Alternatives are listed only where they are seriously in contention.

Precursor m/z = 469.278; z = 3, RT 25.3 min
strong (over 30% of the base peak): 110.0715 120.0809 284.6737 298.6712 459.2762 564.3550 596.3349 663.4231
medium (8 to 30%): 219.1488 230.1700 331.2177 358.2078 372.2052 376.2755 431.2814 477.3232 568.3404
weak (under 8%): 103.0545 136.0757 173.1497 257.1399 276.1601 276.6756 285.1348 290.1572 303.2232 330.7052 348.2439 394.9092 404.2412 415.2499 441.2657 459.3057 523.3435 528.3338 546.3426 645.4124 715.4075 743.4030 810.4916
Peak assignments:
ion	m/z
y1 +K(+229.16)	376.2755
y2 +T	477.3232
y3 +S	564.3550
y4 +V	663.4231
y5 +F	810.4916
b1 +(+229.16)-T	331.2177
b2 +Q	459.2762
b3 +H	596.3349
b3^2	298.6712
b4 +F	743.4030
b4^2	372.2052
y3-H2O	546.3426
y4-H2O	645.4124
b2-H2O	441.2657
b3-NH3^2	290.1572
a1	303.2232
a2	431.2814
a3	568.3404
a4	715.4075
int. HF-CO	257.1399
int. HF	285.1348
immonium H	110.0715
immonium F	120.0809
tag ion	230.1700
Best hit: (+229.16)-TQHFVSTK(+229.16)
Estimated confidence: near certain, 99%
Modifications: a TMT 6/10/11-plex tag on the N-terminus and a TMT 6/10/11-plex tag on K8; Chemical formula: C58[13C]8H106N14[15N]2O17; Explained intensity: 85%; Bond coverage: 7 of 7; Measured neutral mass: 1404.812 Da

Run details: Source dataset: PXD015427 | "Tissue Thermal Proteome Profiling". Sample source (organism): Rattus norvegicus. Proteins were digested with trypsin. Instrument used: Q Exactive. Fragmentation used: HCD.